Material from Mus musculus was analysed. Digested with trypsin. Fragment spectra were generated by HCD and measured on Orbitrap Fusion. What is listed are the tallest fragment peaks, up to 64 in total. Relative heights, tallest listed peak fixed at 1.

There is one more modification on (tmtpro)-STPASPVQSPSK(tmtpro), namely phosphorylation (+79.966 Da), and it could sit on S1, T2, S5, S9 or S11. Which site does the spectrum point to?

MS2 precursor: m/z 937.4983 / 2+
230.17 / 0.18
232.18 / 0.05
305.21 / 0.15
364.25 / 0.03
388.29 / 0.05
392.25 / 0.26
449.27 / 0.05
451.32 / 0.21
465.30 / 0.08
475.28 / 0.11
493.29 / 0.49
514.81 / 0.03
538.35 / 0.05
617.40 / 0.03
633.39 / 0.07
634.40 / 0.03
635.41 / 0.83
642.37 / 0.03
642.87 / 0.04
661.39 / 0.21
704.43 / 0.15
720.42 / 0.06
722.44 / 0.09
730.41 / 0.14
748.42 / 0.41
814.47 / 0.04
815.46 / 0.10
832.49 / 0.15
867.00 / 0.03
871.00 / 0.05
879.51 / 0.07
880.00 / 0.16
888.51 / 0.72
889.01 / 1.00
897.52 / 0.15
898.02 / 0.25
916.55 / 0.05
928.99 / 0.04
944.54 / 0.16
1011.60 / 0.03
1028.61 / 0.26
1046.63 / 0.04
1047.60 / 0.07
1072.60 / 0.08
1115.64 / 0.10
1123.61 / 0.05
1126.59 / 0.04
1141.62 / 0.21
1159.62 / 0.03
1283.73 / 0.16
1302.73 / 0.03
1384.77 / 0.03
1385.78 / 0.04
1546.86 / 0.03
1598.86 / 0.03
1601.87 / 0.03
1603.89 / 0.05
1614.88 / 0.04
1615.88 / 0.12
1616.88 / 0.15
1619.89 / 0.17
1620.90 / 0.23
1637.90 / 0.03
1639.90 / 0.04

It is S9, and not S11, that fits y2 at 538.35 and y3 at 635.41. S9 fits b5 at 748.42, b7 at 944.54 and b8 at 1072.60; the alternative, S5, fails to. Judged by b2 at 493.29, b4 at 661.39 and b5 at 748.42, the fit is to S9 and not to T2. The modified residue is S9: (tmtpro)-STPASPVQS(ph)PSK(tmtpro).

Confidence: very high, 99%
Interpreted peaks: [(451.32, "y1"), (538.35, "y2"), (635.41, "y3"), (1126.59, "y7"), (392.25, "b1"), (493.29, "b2"), (661.39, "b4"), (748.42, "b5"), (944.54, "b7"), (1072.60, "b8"), (617.40, "y3-H2O"), (704.43, "y4-H3PO4"), (832.49, "y5-H3PO4"), (1028.61, "y7-H3PO4"), (514.81, "y7-H3PO4^2"), (1115.64, "y8-H3PO4"), (1283.73, "y10-H3PO4"), (642.37, "y10-H3PO4^2"), (1384.77, "y11-H3PO4"), (475.28, "b2-H2O"), (730.41, "b5-H2O"), (1141.62, "b9-H3PO4"), (364.25, "a1"), (465.30, "a2"), (633.39, "a4"), (720.42, "a5"), (916.55, "a7"), (888.51, "precursor-H3PO4^2"), (928.99, "precursor-NH3^2"), (305.21, "cleaved tag"), (642.87, "y10-H3PO4^2 13C"), (889.01, "precursor-H3PO4^2 13C"), (1385.78, "y11-H3PO4 13C")]